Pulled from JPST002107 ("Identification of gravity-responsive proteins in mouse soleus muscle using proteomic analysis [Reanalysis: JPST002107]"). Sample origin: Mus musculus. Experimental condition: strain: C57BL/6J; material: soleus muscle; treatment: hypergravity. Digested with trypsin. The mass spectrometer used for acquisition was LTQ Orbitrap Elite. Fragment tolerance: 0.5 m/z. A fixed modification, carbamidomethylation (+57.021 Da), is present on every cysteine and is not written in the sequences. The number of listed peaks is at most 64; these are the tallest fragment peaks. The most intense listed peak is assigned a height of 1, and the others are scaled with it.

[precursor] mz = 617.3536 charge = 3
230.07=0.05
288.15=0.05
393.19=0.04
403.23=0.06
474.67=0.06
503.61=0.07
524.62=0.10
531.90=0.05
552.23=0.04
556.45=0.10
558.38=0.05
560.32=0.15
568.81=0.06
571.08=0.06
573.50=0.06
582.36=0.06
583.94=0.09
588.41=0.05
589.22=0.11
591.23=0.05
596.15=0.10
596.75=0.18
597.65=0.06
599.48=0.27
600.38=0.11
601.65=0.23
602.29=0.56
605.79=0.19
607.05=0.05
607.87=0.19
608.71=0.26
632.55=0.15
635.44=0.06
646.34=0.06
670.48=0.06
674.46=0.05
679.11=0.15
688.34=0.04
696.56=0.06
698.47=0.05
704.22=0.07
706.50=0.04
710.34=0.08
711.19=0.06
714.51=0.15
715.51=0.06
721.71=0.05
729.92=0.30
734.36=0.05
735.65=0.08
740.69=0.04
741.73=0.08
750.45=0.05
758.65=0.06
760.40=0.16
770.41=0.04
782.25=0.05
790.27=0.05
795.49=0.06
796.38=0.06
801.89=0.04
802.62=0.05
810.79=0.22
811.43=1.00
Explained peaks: b3 (393.19), y5 (558.38), y16^3 (583.94), y12^2 (635.44), y13^2 (679.11), y7 (714.51), y7 iso1 (715.51), y14^2 (729.92), b7-NH3 (760.40), y15^2 (811.43)
Proposed sequence: TKYTSPVDMLGVVLAKK (prob. 99%)
Chemical formula: C84H144N20O24S; Theoretical neutral mass: 1849.0383 Da; Precursor mass error: +0.4 ppm; Share of listed intensity explained: 29%; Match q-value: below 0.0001; Neutral mass: 1849.039 Da